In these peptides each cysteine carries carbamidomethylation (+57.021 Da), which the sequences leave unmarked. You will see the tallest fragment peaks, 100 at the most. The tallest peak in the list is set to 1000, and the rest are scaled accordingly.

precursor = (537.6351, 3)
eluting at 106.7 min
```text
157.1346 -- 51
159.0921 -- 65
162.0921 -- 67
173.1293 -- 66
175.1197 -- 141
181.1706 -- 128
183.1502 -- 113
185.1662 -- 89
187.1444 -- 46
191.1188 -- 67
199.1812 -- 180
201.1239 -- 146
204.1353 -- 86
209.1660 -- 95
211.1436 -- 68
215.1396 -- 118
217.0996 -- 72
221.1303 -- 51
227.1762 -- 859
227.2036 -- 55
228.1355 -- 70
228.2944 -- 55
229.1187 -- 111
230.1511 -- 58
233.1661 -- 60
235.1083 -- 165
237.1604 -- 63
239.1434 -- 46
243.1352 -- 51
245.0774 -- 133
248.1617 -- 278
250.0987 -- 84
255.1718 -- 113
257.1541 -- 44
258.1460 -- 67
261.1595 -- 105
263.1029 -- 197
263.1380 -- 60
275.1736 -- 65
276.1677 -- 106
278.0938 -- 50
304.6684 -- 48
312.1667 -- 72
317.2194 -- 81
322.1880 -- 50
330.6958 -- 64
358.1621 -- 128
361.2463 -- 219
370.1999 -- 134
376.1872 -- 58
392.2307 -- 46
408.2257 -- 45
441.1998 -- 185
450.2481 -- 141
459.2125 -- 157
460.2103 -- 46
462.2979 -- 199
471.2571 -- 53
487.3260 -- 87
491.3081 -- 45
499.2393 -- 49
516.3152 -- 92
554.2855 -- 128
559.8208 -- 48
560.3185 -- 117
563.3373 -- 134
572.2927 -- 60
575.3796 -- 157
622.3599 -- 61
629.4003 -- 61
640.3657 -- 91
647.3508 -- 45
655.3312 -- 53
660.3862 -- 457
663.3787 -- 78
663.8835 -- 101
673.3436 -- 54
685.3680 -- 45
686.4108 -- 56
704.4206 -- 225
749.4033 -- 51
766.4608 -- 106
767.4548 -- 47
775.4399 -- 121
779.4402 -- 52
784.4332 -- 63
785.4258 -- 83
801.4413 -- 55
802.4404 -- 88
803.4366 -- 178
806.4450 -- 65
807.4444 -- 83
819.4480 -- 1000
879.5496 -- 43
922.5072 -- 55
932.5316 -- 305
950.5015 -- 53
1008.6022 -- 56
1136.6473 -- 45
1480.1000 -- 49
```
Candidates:
- FDLVQELHILQQK (high, 90%)
Modified residues: none; Chemical formula: C74H119N19O21; Theoretical neutral mass: 1609.8828 Da; Matched intensity: 10%; Cleavages seen: 9 of 12; Measured neutral mass: 1609.883 Da
Identified fragments: b2 263.10, a2 235.11, y9-NH3(2+) 560.32, y6 766.46, y4 516.32, y2-NH3 258.15, y2 275.17, y5 629.40, b3 376.19, y8 1008.60, y9-H2O(2+) 559.82, y9 1136.65, y7 879.55

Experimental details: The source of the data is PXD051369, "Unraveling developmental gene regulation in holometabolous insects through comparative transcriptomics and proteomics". Biological source: Bombyx mori. Proteins were proteolysed with trypsin. Fragmentation: HCD; instrument: Orbitrap Exploris 480.